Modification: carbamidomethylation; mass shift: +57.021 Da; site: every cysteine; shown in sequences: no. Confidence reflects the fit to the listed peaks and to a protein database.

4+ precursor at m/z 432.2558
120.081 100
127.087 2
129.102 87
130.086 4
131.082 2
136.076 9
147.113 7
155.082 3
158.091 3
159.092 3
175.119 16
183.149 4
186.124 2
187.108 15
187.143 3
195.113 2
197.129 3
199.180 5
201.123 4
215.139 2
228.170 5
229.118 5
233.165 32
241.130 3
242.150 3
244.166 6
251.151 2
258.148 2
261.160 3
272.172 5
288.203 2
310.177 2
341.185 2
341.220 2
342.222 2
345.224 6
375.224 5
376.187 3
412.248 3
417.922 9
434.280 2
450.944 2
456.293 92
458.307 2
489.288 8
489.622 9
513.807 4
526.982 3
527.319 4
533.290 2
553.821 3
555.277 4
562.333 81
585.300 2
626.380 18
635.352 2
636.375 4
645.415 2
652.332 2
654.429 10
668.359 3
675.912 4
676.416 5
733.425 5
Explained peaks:
120.081,immonium F
456.293,y_8^2
562.333,y_10^2
233.165,a_2
626.380,y_11^2
175.119,y_1
654.429,y_6
489.622,y_13^3 iso1
417.922,y_11^3
489.288,y_13^3
345.224,y_3
733.425,y_13^2
676.416,y_12^2 iso1
228.170,internal-VK
375.224,y_10^3
229.118,internal-ID
513.807,y_9^2
527.319,y_14^3 iso1
675.912,y_12^2
201.123,internal-ID-CO
553.821,y_10-NH3^2
526.982,y_14^3
197.129,internal-PV
261.160,b_2
376.187,b_3
158.091,y_1-NH3
450.944,y_12^3
458.307,y_4
Matches:
#1 FIDVKPDTRPVIAVR: confident
Mods: none
Formula: C79H132N22O21
Precursor mass error: +0.2 ppm
Explained intensity: 68%
Backbone bonds with an ion: 11 of 14
Protein: 1-alkyl-2-acetylglycerophosphocholine esterase (NEMVEDRAFT_v1g174826, A7SVM4)
Location: 311-325
Measured neutral mass: 1724.994 Da
Order not shown by the fragments: T8-R9, P10-V11, A13-V14

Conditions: Organism(s): Nematostella vectensis. Digestion enzyme: trypsin. Fragmentation: HCD; instrument: Q Exactive.